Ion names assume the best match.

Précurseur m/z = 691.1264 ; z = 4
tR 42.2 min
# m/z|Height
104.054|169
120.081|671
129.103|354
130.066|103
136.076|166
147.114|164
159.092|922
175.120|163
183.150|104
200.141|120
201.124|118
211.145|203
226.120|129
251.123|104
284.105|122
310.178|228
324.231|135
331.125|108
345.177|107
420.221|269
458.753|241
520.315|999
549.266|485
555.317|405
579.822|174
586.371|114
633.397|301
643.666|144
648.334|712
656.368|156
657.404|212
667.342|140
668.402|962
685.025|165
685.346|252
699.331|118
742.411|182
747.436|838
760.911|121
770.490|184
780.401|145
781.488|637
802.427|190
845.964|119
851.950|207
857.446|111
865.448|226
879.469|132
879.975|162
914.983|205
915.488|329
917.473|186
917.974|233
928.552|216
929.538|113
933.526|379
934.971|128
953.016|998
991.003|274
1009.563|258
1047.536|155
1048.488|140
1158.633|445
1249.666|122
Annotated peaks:
147.114 → y1 +K
310.178 → y2 +Y
520.315 → y4 +PL
633.397 → y5 +L
747.436 → y6 +N
933.526 → y7 +W
1158.633 → y10 +PGA
579.822 → y10++
851.950 → y15++
917.473 → y16++ +M
991.003 → y17++ +F
1047.536 → y18++ +I
345.177 → b3 +KSE
555.317 → b5 +PI
668.402 → b6 +I
781.488 → b7 +I
928.552 → b8 +F
802.427 → b14++
879.469 → b16++ +PG
914.983 → b17++ +A
780.401 → b21+++
129.103 → y1-H2O
458.753 → y7-NH3++
183.150 → int. PI-CO
211.145 → int. PI
226.120 → int. PGA
324.231 → int. PII
104.054 → imm M
120.081 → imm F
136.076 → imm Y
159.092 → imm W
879.975 → b16++ isotope
915.488 → b17++ isotope
917.974 → y16++ isotope
Peptide: KSEPIIIFMADKTEPGAWNLPLYK
Match probability: 99%
Mods: none; Calculated monoisotopic mass: 2760.4561 Da; Error: +7.4 ppm; Intensity explained: 64%; Bonds covered: 15 of 23; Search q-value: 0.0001; Neutral mass: 2760.476 Da; Order not shown by the fragments: K1-E3, P4-I5, A10-E14, P15-G16
Likely also present: VLAEKDPGKLPWGELGVDIVVESTGR, 4+, precursor 691.88. Ions: y1 175.120, y4 420.221, y5 549.266, y6 648.334, b6 656.368

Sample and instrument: Species of origin: Desulfofundulus sp. TPOSR. The peptides come from proteins digested with trypsin. The measurements used Orbitrap Exploris 480 as the mass spectrometer and HCD for fragmentation.